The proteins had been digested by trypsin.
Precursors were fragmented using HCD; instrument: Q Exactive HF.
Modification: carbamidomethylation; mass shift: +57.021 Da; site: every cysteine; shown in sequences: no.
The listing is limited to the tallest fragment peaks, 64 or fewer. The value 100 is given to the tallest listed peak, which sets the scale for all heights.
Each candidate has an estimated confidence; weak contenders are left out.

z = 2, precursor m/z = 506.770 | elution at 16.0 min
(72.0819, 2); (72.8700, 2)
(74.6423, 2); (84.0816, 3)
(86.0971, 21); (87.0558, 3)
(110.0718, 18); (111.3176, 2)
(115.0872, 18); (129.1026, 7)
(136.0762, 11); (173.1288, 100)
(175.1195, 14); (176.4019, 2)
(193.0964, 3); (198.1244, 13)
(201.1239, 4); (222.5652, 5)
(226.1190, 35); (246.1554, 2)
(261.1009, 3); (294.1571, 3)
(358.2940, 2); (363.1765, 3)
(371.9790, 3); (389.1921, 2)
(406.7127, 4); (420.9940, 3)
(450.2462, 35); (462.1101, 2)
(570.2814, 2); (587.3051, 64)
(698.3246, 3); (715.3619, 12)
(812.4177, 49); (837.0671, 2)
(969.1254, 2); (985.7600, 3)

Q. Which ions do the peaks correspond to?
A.
86.10  imm(L/I)
110.07  imm(H)
173.13  a2
175.12  y1
198.12  internal-PQ-CO
201.12  b2
226.12  internal-PQ
246.16  y2
294.16  y5^2
363.18  internal-PQH
406.71  y7^2
450.25  y4
570.28  y5-NH3
587.31  y5
715.36  y6
812.42  y7

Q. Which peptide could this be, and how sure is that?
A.
1) SLPQHGFAR - 99%